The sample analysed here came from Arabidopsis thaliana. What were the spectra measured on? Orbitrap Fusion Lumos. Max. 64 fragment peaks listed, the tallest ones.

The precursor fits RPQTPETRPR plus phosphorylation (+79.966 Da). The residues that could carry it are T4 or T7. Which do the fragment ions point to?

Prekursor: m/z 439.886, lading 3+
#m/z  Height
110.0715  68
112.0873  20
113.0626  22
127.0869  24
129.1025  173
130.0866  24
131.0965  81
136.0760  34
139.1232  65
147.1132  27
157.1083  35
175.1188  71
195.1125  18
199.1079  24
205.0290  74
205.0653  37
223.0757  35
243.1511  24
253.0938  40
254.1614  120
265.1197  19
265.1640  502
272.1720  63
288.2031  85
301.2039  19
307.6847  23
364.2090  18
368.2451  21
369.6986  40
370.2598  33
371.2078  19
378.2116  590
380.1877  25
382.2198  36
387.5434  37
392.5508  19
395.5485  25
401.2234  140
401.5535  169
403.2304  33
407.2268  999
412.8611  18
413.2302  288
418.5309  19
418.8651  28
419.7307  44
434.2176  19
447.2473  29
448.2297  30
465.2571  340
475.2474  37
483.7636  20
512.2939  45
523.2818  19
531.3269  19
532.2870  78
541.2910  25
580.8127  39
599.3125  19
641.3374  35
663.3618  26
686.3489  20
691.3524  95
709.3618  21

The fragment evidence, y4++ at 265.1640 and y6++ at 378.2116, agrees with T4 but not with T7. RPQT(+79.97)PETRPR, with T4 as the site.

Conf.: 0.99
Peaks accounted for:
mz,ion
407.2268,parent-H3PO4+++
378.2116,y6++
265.1640,y4++
465.2571,b4-H3PO4
254.1614,b2
691.3524,b6-H3PO4
532.2870,y9-H3PO4++
175.1188,y1
272.1720,y2
512.2939,y4-NH3
419.7307,y7-H3PO4++
369.6986,y6-NH3++
382.2198,b3
641.3374,y5-NH3
157.1083,y1-H2O
112.0873,Imm-R-NH3
483.7636,y8-H3PO4++
523.2818,b9-H3PO4++
364.2090,b3-H2O